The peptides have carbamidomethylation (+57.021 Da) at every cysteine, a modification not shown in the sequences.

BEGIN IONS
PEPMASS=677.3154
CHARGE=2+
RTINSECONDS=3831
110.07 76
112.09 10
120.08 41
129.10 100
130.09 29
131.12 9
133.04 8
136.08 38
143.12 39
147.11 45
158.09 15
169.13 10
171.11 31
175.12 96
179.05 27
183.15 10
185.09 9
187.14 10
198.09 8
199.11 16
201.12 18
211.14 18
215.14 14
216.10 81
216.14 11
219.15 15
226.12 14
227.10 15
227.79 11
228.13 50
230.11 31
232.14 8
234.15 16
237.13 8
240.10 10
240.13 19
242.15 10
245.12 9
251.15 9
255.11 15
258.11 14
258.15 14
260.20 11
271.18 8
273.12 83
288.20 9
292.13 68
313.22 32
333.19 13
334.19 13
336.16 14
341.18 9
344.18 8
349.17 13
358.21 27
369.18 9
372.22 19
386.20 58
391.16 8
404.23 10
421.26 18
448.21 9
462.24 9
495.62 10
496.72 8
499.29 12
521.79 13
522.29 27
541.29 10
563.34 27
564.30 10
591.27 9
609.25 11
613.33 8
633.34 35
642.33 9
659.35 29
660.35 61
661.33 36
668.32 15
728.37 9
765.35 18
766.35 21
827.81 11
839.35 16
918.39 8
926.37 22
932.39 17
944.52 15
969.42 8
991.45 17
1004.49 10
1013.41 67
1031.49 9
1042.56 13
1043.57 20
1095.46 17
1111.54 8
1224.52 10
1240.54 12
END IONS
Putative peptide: LGGISSTEEMDSK 99%
PTMs: none
Theoretical neutral mass: 1352.6130 Da
Intensity explained: 21%
Backbone bonds with an ion: 10 of 12
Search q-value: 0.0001
Protein match: E3 ubiquitin-protein ligase BRE1B (Rnf40, Q3U319)
Species: Mus musculus
Residues whose order the peaks leave open: T7-E8, E9-M10
Explained peaks: 147.11 is y1, 234.15 is y2, 349.17 is y3, 609.25 is y5, 839.35 is y7, 926.37 is y8, 1013.41 is y9, 1240.54 is y12, 171.11 is b2, 228.13 is b3, 129.10 is y1-18, 130.09 is y1-17, 216.14 is y2-18, 143.12 is a2

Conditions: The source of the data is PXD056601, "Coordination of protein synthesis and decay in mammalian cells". Organism of origin: Mus musculus. Proteolytic enzyme: trypsin. Spectra were recorded on Orbitrap Exploris 480 using HCD fragmentation.